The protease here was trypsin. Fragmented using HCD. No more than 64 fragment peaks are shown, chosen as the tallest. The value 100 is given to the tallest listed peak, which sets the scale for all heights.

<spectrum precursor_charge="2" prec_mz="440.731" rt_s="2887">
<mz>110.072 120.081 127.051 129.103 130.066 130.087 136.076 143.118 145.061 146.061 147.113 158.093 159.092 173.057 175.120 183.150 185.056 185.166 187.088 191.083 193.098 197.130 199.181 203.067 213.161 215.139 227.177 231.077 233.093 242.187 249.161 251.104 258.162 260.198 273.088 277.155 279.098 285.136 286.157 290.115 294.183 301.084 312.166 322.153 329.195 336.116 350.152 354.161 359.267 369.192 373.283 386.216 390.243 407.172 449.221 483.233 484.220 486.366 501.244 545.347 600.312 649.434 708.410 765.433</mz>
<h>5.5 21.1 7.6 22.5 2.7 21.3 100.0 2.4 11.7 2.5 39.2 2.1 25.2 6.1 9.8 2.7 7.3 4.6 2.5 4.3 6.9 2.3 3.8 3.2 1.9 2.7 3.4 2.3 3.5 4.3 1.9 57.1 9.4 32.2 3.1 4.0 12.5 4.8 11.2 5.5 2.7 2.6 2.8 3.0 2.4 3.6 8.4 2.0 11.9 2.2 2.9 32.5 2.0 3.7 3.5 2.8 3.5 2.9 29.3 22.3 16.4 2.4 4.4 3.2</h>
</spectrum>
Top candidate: DGYWVLK, secure
Chemical formula: C43H61N9O11
Intensity explained: 53%
Cleavages seen: 6 of 6
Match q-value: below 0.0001
Order taken from the database: none
Assignments: 147.113 is y1; 260.198 is y2; 359.267 is y3; 545.347 is y4; 708.410 is y5; 765.433 is y6; 173.057 is b2; 129.103 is y1-H2O; 130.087 is y1-NH3; 242.187 is y2-H2O; 145.061 is a2; 185.166 is internal VL-CO; 213.161 is internal VL; 258.162 is internal WV-CO; 286.157 is internal WV; 350.152 is internal YW; 407.172 is internal GYW; 449.221 is internal YWV; 136.076 is Y immonium; 159.092 is W immonium